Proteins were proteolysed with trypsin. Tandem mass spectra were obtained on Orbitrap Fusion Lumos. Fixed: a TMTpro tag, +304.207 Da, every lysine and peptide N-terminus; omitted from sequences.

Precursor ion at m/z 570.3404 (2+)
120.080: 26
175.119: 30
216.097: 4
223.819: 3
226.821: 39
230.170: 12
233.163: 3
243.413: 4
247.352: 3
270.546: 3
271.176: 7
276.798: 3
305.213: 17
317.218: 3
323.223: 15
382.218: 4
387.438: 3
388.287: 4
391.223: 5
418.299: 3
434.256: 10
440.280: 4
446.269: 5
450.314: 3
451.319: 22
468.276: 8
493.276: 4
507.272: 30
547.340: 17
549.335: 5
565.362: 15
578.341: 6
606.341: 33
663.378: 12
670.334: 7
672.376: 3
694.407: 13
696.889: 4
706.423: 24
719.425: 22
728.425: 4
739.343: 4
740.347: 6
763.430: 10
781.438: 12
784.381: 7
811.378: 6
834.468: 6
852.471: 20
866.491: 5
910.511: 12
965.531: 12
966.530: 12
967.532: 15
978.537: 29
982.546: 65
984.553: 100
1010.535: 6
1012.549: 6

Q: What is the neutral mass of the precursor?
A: 1138.666 Da, calculated as (m/z − 1.00728) × 2.

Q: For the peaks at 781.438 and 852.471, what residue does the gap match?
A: Measured gap 71.033 versus residue mass 71.037: a match to alanine (A).

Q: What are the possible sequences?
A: ELFSALR
Certainty: 98%

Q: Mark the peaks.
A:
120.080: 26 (F immonium)
175.119: 30 (y1)
216.097: 4 (?)
223.819: 3 (?)
226.821: 39 (?)
230.170: 12 (?)
233.163: 3 (?)
243.413: 4 (?)
247.352: 3 (?)
270.546: 3 (?)
271.176: 7 (y2-NH3)
276.798: 3 (?)
305.213: 17 (whole tag)
317.218: 3 (?)
323.223: 15 (?)
382.218: 4 (?)
387.438: 3 (?)
388.287: 4 (?)
391.223: 5 (?)
418.299: 3 (?)
434.256: 10 (b1)
440.280: 4 (?)
446.269: 5 (y4)
450.314: 3 (?)
451.319: 22 (?)
468.276: 8 (?)
493.276: 4 (?)
507.272: 30 (?)
547.340: 17 (b2)
549.335: 5 (?)
565.362: 15 (?)
578.341: 6 (?)
606.341: 33 (?)
663.378: 12 (?)
670.334: 7 (?)
672.376: 3 (?)
694.407: 13 (b3)
696.889: 4 (?)
706.423: 24 (y6)
719.425: 22 (?)
728.425: 4 (?)
739.343: 4 (?)
740.347: 6 (?)
763.430: 10 (b4-H2O)
781.438: 12 (b4)
784.381: 7 (?)
811.378: 6 (?)
834.468: 6 (b5-H2O)
852.471: 20 (b5)
866.491: 5 (?)
910.511: 12 (?)
965.531: 12 (?)
966.530: 12 (?)
967.532: 15 (?)
978.537: 29 (?)
982.546: 65 (?)
984.553: 100 (?)
1010.535: 6 (?)
1012.549: 6 (?)